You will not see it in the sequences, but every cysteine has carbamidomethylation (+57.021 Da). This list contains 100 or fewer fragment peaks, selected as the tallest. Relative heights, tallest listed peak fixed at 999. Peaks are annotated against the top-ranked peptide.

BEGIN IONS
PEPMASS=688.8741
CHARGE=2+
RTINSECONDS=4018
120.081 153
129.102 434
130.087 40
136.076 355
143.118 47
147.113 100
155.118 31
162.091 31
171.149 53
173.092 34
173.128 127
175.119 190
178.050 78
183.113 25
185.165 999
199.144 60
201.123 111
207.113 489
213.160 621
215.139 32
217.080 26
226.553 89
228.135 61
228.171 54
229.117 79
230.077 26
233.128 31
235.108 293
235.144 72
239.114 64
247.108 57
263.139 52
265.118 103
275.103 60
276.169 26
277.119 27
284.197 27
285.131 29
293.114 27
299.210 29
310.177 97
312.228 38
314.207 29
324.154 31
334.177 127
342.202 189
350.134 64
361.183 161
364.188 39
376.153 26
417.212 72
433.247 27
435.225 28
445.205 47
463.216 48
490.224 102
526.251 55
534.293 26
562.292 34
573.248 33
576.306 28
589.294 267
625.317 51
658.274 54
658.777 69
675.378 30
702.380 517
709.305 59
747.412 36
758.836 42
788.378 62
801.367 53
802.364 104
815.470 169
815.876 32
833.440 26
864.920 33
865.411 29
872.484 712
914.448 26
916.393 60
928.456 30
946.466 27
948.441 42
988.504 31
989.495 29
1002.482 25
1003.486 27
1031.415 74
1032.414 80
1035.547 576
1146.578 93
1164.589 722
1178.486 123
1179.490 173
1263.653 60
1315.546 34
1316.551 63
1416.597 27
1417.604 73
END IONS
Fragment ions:
175.119  y1
361.183  y3
490.224  y4
589.294  y5
702.380  y6
872.484  y8
1035.547  y9
1164.589  y10
1263.653  y11
213.160  b2
342.202  b3
562.292  b5
1146.578  y10-H2O
185.165  a2
314.207  a3
534.293  a5
201.123  int(VE-CO)
229.117  int(VE)
265.118  int(EY-CO)
275.103  int(EY-H2O)
284.197  int(GII)
293.114  int(EY)
350.134  int(EYG)
463.216  int(EYGI)
136.076  imm(Y)
Peptide: LVEYGIIVEGER, probability 99%
Mods: none; Chemical formula: C62H101N15O20; Calculated mass: 1375.7347 Da; Share of listed intensity explained: 55%; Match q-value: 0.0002; Organism: Fervidobacterium pennivorans; Observed mass: 1375.734 Da
Likely also present: SFVVIVTHFDDVECHTR, charge 3, m/z 687.66; its peaks: b2 235.108, y2 276.169, b3 334.177, b4 433.247, y6 801.367, y7 916.393, y8 1031.415, y9 1178.486, y10 1315.546, y11 1416.597

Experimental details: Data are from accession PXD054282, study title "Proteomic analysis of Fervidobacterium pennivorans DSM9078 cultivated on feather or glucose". The biological material was derived from Fervidobacterium pennivorans DSM 9078. Conditions of this sample: strain: DSM 9078; genome: CP003260. The sample was digested using trypsin. Data were collected on Orbitrap Exploris 480.